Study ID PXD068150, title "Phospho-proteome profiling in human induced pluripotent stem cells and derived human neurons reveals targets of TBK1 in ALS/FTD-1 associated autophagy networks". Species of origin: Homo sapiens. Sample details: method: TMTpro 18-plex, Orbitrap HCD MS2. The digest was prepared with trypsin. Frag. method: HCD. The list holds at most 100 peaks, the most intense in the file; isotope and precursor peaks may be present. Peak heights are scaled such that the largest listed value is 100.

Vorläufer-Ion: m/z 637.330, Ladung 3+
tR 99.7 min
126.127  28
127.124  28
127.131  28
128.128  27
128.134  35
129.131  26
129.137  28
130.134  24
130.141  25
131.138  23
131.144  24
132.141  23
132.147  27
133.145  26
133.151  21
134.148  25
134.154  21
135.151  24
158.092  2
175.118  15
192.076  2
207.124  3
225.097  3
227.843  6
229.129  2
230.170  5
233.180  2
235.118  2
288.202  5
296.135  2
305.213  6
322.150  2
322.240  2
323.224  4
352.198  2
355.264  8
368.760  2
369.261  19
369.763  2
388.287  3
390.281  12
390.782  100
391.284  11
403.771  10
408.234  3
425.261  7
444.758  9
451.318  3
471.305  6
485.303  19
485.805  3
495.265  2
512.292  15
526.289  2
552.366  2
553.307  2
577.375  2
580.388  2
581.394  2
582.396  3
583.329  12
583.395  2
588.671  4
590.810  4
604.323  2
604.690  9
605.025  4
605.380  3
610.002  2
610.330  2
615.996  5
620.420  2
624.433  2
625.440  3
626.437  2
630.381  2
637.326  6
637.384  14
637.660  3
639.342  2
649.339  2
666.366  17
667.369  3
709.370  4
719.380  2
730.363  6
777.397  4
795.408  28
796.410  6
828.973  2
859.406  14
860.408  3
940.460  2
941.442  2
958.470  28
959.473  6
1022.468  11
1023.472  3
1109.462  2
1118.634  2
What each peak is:
175.118: y1
288.202: y2
425.261: y3
512.292: y4
583.329: y5
730.363: y6
859.406: y7
1022.468: y8
369.261: b1++
444.758: b2++
526.289: b3++
590.810: b4++
158.092: y1-NH3
408.234: y3-NH3
495.265: y4-NH3
666.366: y6-CH4SO
795.408: y7-CH4SO
958.470: y8-CH4SO
1109.462: y9-CH4SO
615.996: prec-CH4SO+++
637.326: prec+++
296.135: ASH internal
305.213: tag ion
126.127: reporter ion
127.124: reporter ion
127.131: reporter ion
128.128: reporter ion
128.134: reporter ion
129.131: reporter ion
129.137: reporter ion
130.134: reporter ion
130.141: reporter ion
131.138: reporter ion
131.144: reporter ion
132.141: reporter ion
132.147: reporter ion
133.145: reporter ion
133.151: reporter ion
134.148: reporter ion
134.154: reporter ion
135.151: reporter ion
369.763: b1++ iso1
637.660: prec+++ iso1
667.369: y6-CH4SO iso1
796.410: y7-CH4SO iso1
860.408: y7 iso1
959.473: y8-CH4SO iso1
1023.472: y8 iso1
Leading candidate: [TMTpro]-K[TMTpro]C[Trioxidation]YEM[Oxidation]ASHLR, 0.90
Formula: C68[13C]14H134N18[15N]4O25S2; Explained intensity: 70%; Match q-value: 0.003; Taxon: Homo sapiens